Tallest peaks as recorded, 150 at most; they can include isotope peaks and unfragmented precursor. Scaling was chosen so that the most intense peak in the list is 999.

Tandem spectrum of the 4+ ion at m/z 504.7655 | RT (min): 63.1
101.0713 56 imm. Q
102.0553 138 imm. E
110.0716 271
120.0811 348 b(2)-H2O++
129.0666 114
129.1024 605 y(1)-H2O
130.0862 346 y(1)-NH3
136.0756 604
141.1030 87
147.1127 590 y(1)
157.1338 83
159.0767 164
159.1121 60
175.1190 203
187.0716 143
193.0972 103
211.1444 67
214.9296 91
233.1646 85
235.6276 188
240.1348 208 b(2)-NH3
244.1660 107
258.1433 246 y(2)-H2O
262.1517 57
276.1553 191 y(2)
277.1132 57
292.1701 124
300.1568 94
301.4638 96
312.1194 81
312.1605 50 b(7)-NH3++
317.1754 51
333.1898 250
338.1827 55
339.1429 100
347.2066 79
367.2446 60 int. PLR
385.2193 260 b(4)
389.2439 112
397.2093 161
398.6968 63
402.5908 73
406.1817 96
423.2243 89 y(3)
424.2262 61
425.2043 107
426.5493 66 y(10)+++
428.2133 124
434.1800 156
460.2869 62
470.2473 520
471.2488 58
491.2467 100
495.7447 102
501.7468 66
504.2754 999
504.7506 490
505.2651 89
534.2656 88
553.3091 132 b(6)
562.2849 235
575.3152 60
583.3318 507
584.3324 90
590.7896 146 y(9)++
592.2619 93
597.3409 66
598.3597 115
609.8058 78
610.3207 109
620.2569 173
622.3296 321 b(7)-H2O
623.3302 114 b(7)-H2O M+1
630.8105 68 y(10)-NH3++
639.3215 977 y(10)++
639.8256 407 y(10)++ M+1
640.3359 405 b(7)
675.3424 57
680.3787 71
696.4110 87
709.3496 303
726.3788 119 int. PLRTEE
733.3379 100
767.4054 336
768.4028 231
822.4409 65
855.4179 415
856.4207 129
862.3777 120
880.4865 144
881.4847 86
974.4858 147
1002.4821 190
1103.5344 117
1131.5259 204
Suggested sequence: KQAGPASVPLRTEEEFEK
Reliability: 90%
Mods: none
Chemical formula: C88H142N24O30
Monoisotopic mass: 2015.0324 Da
Precursor mass error: +0.3 ppm
Matched intensity: 35%
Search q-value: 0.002
Order not fixed by the main ion series: K1-G4, P5-A6, L10-E15

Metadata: Organism of origin: Sus scrofa domesticus. The protease used was trypsin. Acquisition: HCD on Q Exactive HF.